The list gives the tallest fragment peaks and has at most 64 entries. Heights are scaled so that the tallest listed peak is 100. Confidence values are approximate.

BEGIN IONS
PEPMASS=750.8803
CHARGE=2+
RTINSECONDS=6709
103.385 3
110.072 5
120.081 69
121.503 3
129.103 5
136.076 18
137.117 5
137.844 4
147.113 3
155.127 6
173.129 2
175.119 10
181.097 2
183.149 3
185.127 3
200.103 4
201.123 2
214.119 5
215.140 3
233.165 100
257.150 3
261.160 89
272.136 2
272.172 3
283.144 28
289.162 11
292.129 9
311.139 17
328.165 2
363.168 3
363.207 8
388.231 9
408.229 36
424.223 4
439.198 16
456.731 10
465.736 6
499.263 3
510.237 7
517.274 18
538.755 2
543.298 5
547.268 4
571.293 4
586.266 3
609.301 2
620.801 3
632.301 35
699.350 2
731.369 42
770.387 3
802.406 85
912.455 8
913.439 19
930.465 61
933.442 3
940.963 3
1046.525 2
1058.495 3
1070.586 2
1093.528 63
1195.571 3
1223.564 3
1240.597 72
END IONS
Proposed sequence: FIFYQAVDEVNR
Posterior probability: 0.99
Modifications: none | Molecular formula: C70H101N17O20 | Mass error: +3.4 ppm | Share of listed intensity explained: 91% | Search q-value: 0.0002 | Order not fixed by the main ion series: F1-I2
Peak identities: 120.081 F immonium, 136.076 Y immonium, 175.119 y1, 200.103 QA internal, 214.119 VN internal, 233.165 a2, 261.160 b2, 272.136 y2-NH3, 283.144 FY-CO internal, 289.162 y2, 292.129 YQ internal, 311.139 FY internal, 363.168 YQA internal, 388.231 y3, 408.229 b3, 424.223 IFY internal, 439.198 FYQ internal, 456.731 y8-H2O++, 465.736 y8++, 499.263 y4-H2O, 510.237 FYQA internal, 517.274 y4, 538.755 y9-NH3++, 543.298 a4, 547.268 y9++, 571.293 b4, 620.801 y10++, 632.301 y5, 699.350 b5, 731.369 y6, 770.387 b6, 802.406 y7, 912.455 y8-H2O, 913.439 y8-NH3, 930.465 y8, 1093.528 y9, 1195.571 b10-NH3, 1223.564 y10-NH3, 1240.597 y10

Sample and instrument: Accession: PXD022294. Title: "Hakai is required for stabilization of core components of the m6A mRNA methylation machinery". The sample material stems from Drosophila melanogaster. Recorded for this sample: strain: S2R+; material: cells; silac mix: Hakai knockdown (heavy) vs lacZ control knockdown (light), forward. The proteins underwent trypsin digestion. How were the spectra acquired? On Q Exactive Plus, using HCD.